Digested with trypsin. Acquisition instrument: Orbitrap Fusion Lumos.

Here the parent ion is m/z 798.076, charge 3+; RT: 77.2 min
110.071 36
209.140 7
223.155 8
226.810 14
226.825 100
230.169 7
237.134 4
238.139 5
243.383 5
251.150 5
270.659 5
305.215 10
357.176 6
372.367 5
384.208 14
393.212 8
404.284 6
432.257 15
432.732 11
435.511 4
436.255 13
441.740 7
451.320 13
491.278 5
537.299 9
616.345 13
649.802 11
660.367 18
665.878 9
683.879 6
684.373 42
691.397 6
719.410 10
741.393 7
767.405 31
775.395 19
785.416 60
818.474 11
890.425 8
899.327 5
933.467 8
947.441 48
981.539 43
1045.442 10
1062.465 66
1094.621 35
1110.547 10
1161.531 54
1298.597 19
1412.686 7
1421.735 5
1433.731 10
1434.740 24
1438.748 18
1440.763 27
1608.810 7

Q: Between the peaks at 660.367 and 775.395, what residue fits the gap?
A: Observed difference: 115.028. Matching residue: aspartate (D). Residue mass: 115.027.

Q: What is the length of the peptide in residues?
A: Length: 19 residues.

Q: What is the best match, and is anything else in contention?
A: [+304.2071]-MTFTPVLHVN[+0.9840]GDDVESAVR (confidence 0.99)

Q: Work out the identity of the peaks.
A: Imm-H at 110.07 | internal HV-CO at 209.14 | internal LH-CO at 223.16 | internal HV at 237.13 | internal LH at 251.15 | tag ion at 305.22 | y4 at 432.26 | b1 at 436.26 | b2 at 537.30 | b8 2+ at 616.35 | y12 2+ at 649.80 | y6 at 660.37 | b9 2+ at 665.88 | b3 at 684.37 | b4-H2O at 767.41 | y7 at 775.40 | b4 at 785.42 | y8 at 890.43 | y9 at 947.44 | b6 at 981.54 | y10-NH3 at 1045.44 | y10 at 1062.47 | b7 at 1094.62 | y11 at 1161.53 | y12 at 1298.60

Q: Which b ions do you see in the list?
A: b1, b2, b3, b4, b6, b7, b8 and b9.

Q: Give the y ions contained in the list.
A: y4, y6, y7, y8, y9, y10, y11 and y12.

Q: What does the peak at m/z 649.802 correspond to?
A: m/z: 649.802 | Ion: y12 2+ | Description: the last 12 residues (HVNGDDVESAVR), charge 2+